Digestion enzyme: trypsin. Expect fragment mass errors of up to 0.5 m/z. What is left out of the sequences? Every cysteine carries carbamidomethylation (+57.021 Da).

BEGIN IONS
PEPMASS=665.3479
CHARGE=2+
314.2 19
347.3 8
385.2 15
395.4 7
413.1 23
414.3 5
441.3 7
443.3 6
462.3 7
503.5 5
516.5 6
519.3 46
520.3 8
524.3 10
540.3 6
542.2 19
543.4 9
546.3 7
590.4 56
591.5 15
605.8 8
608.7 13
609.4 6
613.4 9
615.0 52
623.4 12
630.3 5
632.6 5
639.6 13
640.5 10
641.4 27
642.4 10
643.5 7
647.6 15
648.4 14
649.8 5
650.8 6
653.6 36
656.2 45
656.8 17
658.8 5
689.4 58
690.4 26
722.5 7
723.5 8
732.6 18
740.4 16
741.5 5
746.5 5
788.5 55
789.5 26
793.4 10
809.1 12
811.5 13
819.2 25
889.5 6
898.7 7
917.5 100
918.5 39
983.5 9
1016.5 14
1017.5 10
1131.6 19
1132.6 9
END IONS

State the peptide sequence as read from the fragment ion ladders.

Taking the precursor at m/z 665.3479 with its charge of 2+, we get a neutral mass of 1328.681 Da.

y ladder, starting at 19.018 for water plus a proton, read from the C-terminus:
y 347.3: +328.3 = a gap of unknown composition
y 462.3: +115.0 = D
y 519.3: +57.0 = G
y 590.4: +71.1 = A
y 689.4: +99.0 = V
y 788.5: +99.1 = V
y 917.5: +129.0 = E
y 1016.5: +99.0 = V
y 1131.6: +115.1 = D
Spacing between the final y ion and MH+: 198.1 = a mass that would fit P + T, or V + V

b ions: N-terminus first, starting mass one proton (1.007):
b 314.2: +313.2 = a gap of unknown composition
b 413.1: +98.9 = V
b 542.2: +129.1 = E
b 641.4: +99.2 = V
b 740.4: +99.0 = V
b 811.5: +71.1 = A
b 983.5: +172.0 = a mass that would fit A + T, or D + G
Last b ion to MH+ minus water: 328.2 = a gap of unknown composition

Result: [198.1 Da]DVEVVAGD[328.3 Da], incomplete where a mass is shown.

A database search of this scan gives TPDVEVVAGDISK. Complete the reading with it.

Gap 198.1 -> TP (198.100)
Gap 328.3 -> ISK (328.211)
The peptide's calculated mass is 1328.682 Da.

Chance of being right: 0.99
Interpreted peaks: 347.3 y3, 462.3 y4, 519.3 y5, 590.4 y6, 689.4 y7, 788.5 y8, 917.5 y9, 1016.5 y10, 1131.6 y11, 615.0 y12 2+, 314.2 b3, 413.1 b4, 542.2 b5, 641.4 b6, 740.4 b7, 811.5 b8, 983.5 b10, 605.8 y12-H2O 2+, 524.3 b5-H2O, 793.4 b8-H2O, 385.2 a4, 613.4 a6, 656.2 prec-H2O 2+, 520.3 y5 iso1, 591.5 y6 iso1, 642.4 b6 iso1, 690.4 y7 iso1, 741.5 b7 iso1, 789.5 y8 iso1, 918.5 y9 iso1, 1017.5 y10 iso1, 1132.6 y11 iso1